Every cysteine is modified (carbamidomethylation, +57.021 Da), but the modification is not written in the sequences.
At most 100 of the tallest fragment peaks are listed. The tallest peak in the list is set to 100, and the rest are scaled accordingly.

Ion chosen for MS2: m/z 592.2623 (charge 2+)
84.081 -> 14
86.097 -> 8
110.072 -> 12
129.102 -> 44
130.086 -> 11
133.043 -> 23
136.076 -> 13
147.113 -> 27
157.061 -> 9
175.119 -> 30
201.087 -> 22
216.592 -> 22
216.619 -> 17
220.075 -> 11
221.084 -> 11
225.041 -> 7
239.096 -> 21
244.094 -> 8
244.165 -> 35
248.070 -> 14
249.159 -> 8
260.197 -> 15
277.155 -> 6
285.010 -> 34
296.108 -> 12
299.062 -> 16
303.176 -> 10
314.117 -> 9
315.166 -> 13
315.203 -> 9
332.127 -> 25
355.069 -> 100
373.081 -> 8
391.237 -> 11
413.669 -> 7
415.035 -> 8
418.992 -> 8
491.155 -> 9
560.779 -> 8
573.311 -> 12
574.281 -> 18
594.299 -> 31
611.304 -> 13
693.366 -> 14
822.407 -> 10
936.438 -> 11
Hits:
1. CSNEVYQQR, 99%
PTMs: only the fixed ones; Theoretical neutral mass: 1182.5088 Da; Error: +1.1 ppm; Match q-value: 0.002; Specificity: one end was not made by the enzyme; Stretches of unproven order: C1-S2, Y6-Q7
Fragment matches: 175.12 y1, 303.18 y2, 594.30 y4, 693.37 y5, 822.41 y6, 248.07 b2, 491.16 b4, 133.04 a1, 220.08 a2, 136.08 imm Y

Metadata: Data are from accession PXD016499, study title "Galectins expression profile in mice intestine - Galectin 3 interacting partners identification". The sample is from Mus musculus. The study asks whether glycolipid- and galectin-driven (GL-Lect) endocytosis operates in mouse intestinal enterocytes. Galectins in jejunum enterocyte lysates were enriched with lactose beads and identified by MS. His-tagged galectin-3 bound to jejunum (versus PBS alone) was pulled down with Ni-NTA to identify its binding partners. Proteolytic enzyme: trypsin. The spectra were recorded with HCD fragmentation.